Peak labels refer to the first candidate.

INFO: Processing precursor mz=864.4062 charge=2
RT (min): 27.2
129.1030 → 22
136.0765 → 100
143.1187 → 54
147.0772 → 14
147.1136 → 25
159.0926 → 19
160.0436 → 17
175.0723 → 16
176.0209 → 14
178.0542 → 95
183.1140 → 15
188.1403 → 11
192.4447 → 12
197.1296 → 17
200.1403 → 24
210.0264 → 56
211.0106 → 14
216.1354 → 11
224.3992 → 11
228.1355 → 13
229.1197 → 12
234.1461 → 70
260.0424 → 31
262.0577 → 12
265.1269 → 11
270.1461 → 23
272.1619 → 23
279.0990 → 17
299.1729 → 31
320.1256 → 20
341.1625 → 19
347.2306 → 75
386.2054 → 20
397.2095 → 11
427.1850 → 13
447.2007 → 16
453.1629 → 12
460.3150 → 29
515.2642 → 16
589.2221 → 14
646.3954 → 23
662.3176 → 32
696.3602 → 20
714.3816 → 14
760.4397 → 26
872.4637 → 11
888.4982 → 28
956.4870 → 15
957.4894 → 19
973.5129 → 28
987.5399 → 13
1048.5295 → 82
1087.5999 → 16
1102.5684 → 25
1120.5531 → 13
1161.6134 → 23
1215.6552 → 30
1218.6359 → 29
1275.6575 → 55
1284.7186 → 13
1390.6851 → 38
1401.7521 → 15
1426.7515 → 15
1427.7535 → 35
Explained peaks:
ion	m/z
y1-18	129.1030
imm(Y)	136.0765
a2	147.0772
y1	147.1136
imm(W)	159.0926
b2	175.0723
y2-18	216.1354
internal GGL	228.1355
y2	234.1461
internal YD	279.0990
b3-18	320.1256
y3	347.2306
b4	453.1629
y4	460.3150
internal C[Carbamidomethyl]QNW	589.2221
y5	646.3954
y6	760.4397
y7	888.4982
y8	1048.5295
y9	1161.6134
y10	1218.6359
y11	1275.6575
y12	1390.6851
Proposed peptides:
#1 SSYDGGLC[Carbamidomethyl]QNWILSK (99%)
Molecular formula: C75H114N20O25S; Theoretical neutral mass: 1726.7985 Da; Mass error: -0.4 ppm; Matched intensity: 46%; Bond coverage: 13 of 14; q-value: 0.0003; Peptide ends: one end was not made by the enzyme; Order taken from the database: none

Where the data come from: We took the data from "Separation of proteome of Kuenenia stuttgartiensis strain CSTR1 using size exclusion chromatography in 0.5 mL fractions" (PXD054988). The sample analysed here came from Candidatus Kuenenia stuttgartensis. Recorded for this sample: run type: fraction series; strain: CSTR1; material: cell extract; extract: size exclusion fraction F3 (0.5 mL); fraction: F3. Protease used: trypsin. Which instrument and fragmentation? Orbitrap Fusion and HCD.